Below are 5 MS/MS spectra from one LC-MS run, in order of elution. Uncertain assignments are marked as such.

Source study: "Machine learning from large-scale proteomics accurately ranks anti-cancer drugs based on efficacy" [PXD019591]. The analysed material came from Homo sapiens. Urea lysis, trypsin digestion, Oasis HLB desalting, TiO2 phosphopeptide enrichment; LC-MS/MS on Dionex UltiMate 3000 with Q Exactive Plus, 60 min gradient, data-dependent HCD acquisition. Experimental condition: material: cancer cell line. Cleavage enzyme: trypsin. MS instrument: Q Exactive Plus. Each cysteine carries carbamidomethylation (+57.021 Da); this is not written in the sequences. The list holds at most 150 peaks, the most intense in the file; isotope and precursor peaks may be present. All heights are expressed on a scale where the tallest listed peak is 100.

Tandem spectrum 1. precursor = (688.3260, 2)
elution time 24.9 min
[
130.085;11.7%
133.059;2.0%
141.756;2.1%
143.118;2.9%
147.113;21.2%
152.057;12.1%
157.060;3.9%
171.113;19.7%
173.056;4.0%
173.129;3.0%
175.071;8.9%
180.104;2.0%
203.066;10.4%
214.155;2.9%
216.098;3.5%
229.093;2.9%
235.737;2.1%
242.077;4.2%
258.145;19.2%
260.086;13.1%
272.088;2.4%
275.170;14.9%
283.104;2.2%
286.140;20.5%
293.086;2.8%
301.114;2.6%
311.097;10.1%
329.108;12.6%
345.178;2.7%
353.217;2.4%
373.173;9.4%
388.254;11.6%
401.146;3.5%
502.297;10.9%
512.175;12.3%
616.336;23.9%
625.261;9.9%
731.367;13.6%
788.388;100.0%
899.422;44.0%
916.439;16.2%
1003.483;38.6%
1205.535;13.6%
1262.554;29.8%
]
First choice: IGDSSQGDNNLQK [confident]
Neutral mass: 1374.637 Da
Assignments:
mz,ion
130.085,y1-NH3
143.118,a2
147.113,y1
157.060,int(SS-H2O)
171.113,b2
173.056,int(GD)
175.071,int(SS)
203.066,int(DS)
216.098,int(SQ)
229.093,int(NN)
242.077,int(GDS-H2O)
258.145,a3
260.086,int(GDS)
275.170,y2
286.140,b3
301.114,int(QGD)
345.178,a4
373.173,b4
388.254,y3
502.297,y4
616.336,y5
731.367,y6
788.388,y7
899.422,y8-NH3
916.439,y8
1003.483,y9
1205.535,y11
1262.554,y12

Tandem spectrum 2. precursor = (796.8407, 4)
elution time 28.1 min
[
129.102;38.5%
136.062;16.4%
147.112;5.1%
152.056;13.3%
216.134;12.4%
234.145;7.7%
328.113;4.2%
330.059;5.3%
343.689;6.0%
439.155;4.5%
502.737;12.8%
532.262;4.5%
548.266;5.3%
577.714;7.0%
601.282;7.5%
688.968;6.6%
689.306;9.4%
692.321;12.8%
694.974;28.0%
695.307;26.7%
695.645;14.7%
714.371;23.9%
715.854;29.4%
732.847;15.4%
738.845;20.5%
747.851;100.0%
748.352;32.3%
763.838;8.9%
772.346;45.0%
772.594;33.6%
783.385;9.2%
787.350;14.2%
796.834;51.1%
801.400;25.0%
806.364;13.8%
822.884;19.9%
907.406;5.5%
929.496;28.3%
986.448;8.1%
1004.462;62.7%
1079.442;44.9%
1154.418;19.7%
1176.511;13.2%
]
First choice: FRNNS[+79.9663]LSKPDDSTEAHEGDPTNGSGEQSK [probable]; FRNNSLS[+79.9663]KPDDSTEAHEGDPTNGSGEQSK [unlikely]
Neutral mass: 3183.334 Da
Assignments under the best match:
mz,ion
129.102,y1-H2O
147.112,y1
216.134,y2-H2O
234.145,y2
328.113,int(PDD)
439.155,int(HEGD)
502.737,y10(2+)
532.262,b4
548.266,y5
601.282,b5-H3PO4
692.321,y7
714.371,b6-H3PO4
772.346,precursor-H3PO4(4+)
772.594,precursor-H3PO4(4+) M+1
801.400,b7-H3PO4
806.364,y8
822.884,b15-H3PO4(2+)
907.406,y9
929.496,b8-H3PO4
986.448,y10-H2O
1004.462,y10
1079.442,y21(2+)
1176.511,y12

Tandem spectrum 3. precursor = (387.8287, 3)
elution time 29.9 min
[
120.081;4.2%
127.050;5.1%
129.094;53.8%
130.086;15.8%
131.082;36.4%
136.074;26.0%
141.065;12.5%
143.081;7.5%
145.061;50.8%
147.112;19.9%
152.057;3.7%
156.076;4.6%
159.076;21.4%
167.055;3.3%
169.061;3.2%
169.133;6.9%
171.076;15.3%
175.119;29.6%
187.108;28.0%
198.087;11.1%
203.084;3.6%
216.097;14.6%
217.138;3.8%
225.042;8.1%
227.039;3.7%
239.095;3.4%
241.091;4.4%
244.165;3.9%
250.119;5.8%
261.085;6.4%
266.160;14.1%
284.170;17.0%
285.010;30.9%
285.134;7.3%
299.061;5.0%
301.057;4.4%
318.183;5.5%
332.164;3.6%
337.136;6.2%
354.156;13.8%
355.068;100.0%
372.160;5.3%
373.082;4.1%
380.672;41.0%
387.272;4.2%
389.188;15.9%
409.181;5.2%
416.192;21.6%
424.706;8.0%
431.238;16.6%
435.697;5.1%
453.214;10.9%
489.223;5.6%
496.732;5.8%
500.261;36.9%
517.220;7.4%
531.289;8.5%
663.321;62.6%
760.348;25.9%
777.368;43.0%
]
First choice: ASGANYS[+79.9663]FHK [confident]
Neutral mass: 1160.464 Da
Assignments:
mz,ion
120.081,imm F
130.086,y1-NH3
131.082,a2
136.074,imm Y
141.065,b2-H2O
147.112,y1
159.076,b2
198.087,b3-H2O
216.097,b3
266.160,y2-H2O
284.170,y2
332.164,y5-H3PO4(2+)
424.706,y7-H3PO4(2+)
431.238,y3
453.214,y8-H3PO4(2+)
496.732,y9-H3PO4(2+)
500.261,y4-H3PO4
663.321,y5-H3PO4
777.368,y6-H3PO4

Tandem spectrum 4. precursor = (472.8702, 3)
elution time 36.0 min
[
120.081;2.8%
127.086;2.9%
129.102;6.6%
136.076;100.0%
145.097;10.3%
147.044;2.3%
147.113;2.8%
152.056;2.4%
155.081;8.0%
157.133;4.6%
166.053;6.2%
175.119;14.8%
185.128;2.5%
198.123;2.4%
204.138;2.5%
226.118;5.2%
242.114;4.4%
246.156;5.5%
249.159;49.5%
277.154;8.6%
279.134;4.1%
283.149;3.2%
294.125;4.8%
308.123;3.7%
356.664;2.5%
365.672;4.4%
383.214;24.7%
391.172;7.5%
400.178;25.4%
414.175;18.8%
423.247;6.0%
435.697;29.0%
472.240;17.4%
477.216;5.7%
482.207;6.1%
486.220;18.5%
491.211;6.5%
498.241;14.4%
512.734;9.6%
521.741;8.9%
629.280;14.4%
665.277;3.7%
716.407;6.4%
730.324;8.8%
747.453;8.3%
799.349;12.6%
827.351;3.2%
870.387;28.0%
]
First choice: YLATAS[+79.9663]TMDHAR [probable]; YLATAST[+79.9663]MDHAR [unlikely]
Neutral mass: 1415.589 Da
Assignments under the best match:
mz,ion
136.076,imm Y
157.133,int(LA-CO)
175.119,y1
185.128,int(LA)
246.156,y2
249.159,a2
277.154,b2
356.664,y6-H2O(2+)
365.672,y6(2+)
383.214,y3
400.178,y7-H3PO4(2+)
435.697,y8-H3PO4(2+)
486.220,y9-H3PO4(2+)
498.241,y4
521.741,y10-H3PO4(2+)
629.280,y5
730.324,y6
799.349,y7-H3PO4
870.387,y8-H3PO4

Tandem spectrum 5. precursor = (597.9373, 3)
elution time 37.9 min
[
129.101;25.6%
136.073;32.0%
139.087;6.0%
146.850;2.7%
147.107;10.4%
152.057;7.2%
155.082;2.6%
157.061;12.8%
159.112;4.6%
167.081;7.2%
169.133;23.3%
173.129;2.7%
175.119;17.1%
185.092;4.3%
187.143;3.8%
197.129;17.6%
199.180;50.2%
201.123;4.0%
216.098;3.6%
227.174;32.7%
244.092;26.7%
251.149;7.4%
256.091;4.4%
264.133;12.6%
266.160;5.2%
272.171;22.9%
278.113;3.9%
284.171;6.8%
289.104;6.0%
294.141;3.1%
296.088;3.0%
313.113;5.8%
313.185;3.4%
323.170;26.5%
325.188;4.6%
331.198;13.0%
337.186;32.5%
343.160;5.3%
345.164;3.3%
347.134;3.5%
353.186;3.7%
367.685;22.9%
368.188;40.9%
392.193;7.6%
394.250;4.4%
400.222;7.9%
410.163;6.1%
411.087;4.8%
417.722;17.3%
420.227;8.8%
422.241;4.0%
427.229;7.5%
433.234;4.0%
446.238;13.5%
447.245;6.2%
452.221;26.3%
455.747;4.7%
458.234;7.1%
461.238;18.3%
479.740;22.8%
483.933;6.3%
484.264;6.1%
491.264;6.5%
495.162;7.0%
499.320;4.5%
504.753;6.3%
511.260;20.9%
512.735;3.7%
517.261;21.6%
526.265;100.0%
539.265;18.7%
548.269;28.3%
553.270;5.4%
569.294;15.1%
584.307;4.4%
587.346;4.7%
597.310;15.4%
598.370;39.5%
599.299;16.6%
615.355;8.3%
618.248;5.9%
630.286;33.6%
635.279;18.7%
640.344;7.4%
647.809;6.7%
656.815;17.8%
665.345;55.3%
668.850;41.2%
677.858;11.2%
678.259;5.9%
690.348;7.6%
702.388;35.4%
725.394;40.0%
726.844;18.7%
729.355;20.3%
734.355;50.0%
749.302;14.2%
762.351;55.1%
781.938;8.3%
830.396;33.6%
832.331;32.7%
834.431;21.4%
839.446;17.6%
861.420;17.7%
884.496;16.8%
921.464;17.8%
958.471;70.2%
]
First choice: QLS[+79.9663]ADSAEAHSLNVNR [possible]; QLSADS[+79.9663]AEAHSLNVNR [unlikely]
Neutral mass: 1790.790 Da
Assignments under the best match:
mz,ion
175.119,y1
420.227,y7(2+)
455.747,y8(2+)
484.264,y4-H2O
511.260,y9-H2O(2+)
615.355,y5
647.809,y12-H2O(2+)
656.815,y12(2+)
702.388,y6
726.844,y14-H3PO4(2+)
839.446,y7